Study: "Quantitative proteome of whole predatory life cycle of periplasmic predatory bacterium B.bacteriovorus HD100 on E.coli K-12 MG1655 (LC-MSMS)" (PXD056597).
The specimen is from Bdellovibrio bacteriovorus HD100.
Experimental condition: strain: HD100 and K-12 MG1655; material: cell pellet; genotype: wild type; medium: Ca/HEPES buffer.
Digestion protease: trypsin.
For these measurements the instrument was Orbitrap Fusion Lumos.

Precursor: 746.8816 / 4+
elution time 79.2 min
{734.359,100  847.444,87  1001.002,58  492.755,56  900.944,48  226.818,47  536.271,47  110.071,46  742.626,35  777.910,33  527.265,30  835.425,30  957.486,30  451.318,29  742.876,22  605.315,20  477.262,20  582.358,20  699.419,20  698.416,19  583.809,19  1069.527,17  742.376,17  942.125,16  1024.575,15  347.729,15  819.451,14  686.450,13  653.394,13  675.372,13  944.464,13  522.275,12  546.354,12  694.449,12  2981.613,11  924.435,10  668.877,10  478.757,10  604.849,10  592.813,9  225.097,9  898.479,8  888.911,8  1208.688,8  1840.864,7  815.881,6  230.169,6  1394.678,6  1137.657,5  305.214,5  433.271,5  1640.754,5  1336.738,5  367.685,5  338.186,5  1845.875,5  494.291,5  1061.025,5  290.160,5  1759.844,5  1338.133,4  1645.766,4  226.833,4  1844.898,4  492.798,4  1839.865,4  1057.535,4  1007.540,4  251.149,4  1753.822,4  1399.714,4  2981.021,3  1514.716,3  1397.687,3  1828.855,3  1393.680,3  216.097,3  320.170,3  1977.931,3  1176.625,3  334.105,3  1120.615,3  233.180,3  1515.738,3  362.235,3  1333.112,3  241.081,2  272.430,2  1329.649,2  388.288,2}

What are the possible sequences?
(tmtpro)-GDQEIHSLMDSMQAISQDSK(tmtpro)R (99%)

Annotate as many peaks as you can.
b4 734.359; b5 847.444; y15^2+ 1001.002; b6^2+ 492.755; y13^2+ 900.944; b7^2+ 536.271; imm. H 110.071; precursor-NH3^4+ 742.626; y11^2+ 777.910; b7-H2O^2+ 527.265; y12^2+ 835.425; y14^2+ 957.486; precursor-NH3^4+ isotope 742.876; b3 605.315; b2 477.262; b8-H2O^2+ 583.809; y16^2+ 1069.527; precursor-H2O^4+ 742.376; y6 1024.575; y3^2+ 347.729; a5 819.451; y3 694.449; b14^2+ 924.435; y9^2+ 668.877; y8^2+ 604.849; b8^2+ 592.813; HS internal 225.097; b13^2+ 888.911; y8 1208.688; b12-H2O^2+ 815.881; y7 1137.657; tag ion 305.214; y9 1336.738; y16-NH3^2+ 1061.025; y6-NH3 1007.540; IH internal 251.149; SQ internal 216.097; MDS internal 334.105; y7-NH3 1120.615; b1 362.235

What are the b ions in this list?
b1, b2, b3, b4, b5, b6, b7, b8, b13 and b14.

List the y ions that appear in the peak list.
y3, y6, y7, y8, y9, y11, y12, y13, y14, y15 and y16.

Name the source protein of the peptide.
Putative methyl accepting chemotaxis protein (Bd1340, Q6MNB9), residues 293 to 313.